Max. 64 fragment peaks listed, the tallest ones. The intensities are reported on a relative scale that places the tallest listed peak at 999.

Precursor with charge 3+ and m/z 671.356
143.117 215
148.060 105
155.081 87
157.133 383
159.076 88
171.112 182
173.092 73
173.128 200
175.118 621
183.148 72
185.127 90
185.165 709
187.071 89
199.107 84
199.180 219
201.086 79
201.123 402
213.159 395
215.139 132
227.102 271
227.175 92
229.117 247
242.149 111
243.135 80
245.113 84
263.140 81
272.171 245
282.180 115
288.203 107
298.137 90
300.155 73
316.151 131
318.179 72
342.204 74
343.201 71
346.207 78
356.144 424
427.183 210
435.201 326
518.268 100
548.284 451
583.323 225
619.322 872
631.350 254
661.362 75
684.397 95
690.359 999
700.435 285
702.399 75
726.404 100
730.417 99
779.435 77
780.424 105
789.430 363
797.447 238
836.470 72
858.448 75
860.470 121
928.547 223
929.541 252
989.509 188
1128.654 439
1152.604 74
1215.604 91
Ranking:
* LLNNQITPEEAVAALMER [near certain, 99%]
Intensity explained: 44%
Bond coverage: 11 of 17
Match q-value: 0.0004
Order not shown by the fragments: N3-Q5, I6-T7, P8-E9, M16-E17
Marked peaks: y_1 at 175.118, a_2 at 199.180, b_2 at 227.175, internal AVA at 242.149, internal EAV at 300.155, internal PEE at 356.144, internal PEEA at 427.183, y_3 at 435.201, y_4 at 548.284, b_5 at 583.323, y_5 at 619.322, y_6 at 690.359, b_7-H2O at 779.435, b_7-NH3 at 780.424, y_7 at 789.430, b_7 at 797.447, y_8 at 860.470, y_9 at 989.509, y_11 at 1215.604

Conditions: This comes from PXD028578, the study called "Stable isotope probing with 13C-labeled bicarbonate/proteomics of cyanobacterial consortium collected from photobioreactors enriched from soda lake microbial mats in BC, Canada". Sample origin: Phormidium sp. OSCR. Recorded for this sample: material: cell pellet; treatment: 13C-bicarbonate (2% 13C); setting: stirred photobioreactor, 16:8 h light:dark. Cleavage enzyme: trypsin. For these measurements the instrument was Q Exactive and fragmentation was done by HCD.